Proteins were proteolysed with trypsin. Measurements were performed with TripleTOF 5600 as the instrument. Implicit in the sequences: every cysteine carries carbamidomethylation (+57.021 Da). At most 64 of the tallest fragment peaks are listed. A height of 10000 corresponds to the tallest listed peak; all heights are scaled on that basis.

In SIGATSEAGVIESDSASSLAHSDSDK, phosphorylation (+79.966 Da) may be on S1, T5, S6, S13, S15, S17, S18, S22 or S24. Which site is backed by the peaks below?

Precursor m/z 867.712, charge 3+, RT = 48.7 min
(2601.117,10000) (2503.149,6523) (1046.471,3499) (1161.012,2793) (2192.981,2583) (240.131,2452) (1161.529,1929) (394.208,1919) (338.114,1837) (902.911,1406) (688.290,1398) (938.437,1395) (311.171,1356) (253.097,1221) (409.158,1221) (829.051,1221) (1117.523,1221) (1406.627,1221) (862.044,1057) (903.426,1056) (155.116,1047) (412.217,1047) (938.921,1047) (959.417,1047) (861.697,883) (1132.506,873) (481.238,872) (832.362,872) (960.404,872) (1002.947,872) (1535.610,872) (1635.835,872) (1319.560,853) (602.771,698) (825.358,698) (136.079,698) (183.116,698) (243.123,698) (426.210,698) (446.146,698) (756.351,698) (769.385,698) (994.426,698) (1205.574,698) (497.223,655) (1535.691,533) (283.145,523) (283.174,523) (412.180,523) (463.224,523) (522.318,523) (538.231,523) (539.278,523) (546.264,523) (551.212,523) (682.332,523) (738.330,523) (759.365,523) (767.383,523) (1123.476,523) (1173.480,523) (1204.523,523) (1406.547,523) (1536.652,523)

The fragment evidence, b3 at 338.114, y24++ at 1161.012 and y22 at 2192.981, agrees with S1 but not with T5. Compatible with b3 at 338.114, y24++ at 1161.012 and y22 at 2192.981: S1. Not compatible: S6. Looking at b3 at 338.114, y24++ at 1161.012 and y22 at 2192.981, the match is with S1, not with S13. The modified residue is S1: S[Phospho]IGATSEAGVIESDSASSLAHSDSDK.

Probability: 99%
Ion assignments: 688.290 = y6; 1046.471 = y10; 1117.523 = y11; 1204.523 = y12; 602.771 = y12++; 1319.560 = y13; 1406.627 = y14; 902.911 = y18++; 938.437 = y19++; 1002.947 = y20++; 2192.981 = y22; 1132.506 = y23++; 1161.012 = y24++; 338.114 = b3; 994.426 = y20-NH3++; 183.116 = b2-H3PO4; 240.131 = b3-H3PO4; 311.171 = b4-H3PO4; 412.217 = b5-H3PO4; 756.351 = b9-H3PO4; 253.097 = a2; 861.697 = p-H2O+++; 862.044 = p-NH3+++; 2601.117 = p